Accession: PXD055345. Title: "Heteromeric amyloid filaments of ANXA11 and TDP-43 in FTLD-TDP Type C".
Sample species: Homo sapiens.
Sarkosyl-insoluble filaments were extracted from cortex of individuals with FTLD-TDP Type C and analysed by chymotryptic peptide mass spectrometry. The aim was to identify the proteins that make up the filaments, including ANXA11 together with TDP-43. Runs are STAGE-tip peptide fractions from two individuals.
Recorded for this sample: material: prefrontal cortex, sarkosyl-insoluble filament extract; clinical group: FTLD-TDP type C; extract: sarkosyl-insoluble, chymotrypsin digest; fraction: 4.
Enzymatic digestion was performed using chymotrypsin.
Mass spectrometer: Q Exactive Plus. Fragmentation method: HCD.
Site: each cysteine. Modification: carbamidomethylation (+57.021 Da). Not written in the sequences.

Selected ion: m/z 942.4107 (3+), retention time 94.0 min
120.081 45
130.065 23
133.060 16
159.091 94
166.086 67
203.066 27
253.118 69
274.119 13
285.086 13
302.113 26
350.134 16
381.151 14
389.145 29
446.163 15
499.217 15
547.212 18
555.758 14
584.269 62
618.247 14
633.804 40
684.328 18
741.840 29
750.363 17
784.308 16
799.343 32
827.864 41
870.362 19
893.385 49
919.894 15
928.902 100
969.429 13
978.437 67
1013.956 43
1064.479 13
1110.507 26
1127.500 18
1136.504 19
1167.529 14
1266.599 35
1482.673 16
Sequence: AGHDNRVSCLGVTDDGMAVATGSWDSF
Probability correct: 99%
Other candidates: none found
Modifications: only the fixed ones
Formula: C117H177N35O43S2
Calculated monoisotopic mass: 2824.2181 Da
Matched intensity: 89%
Observed mass: 2824.210 Da
Order taken from the database: A1-D4, N5-V7, S8-C9, D15-G16, G22-S23, W24-D25
Assigned peaks: b18 2+ at 928.90; imm. W at 159.09; y2 at 253.12; b19 2+ at 978.44; y1 at 166.09; b11 2+ at 584.27; b17 2+ at 893.39; imm. F at 120.08; b20 2+ at 1013.96; b16 2+ at 827.86; b12 2+ at 633.80; b12 at 1266.60; b14 2+ at 741.84; int(SWD) at 389.15; int(DS) at 203.07; int(WD) at 302.11; b10 at 1110.51; y8 at 870.36; b23 2+ at 1136.50; b23-H2O 2+ at 1127.50; b13 2+ at 684.33; b7 at 750.36; y3-H2O at 350.13; b14 at 1482.67; b18-H2O 2+ at 919.89; int(GSWD) at 446.16; b9 2+ at 499.22; b4 at 381.15; b10 2+ at 555.76; b11 at 1167.53; b21 2+ at 1064.48; int(SW) at 274.12; y9 at 969.43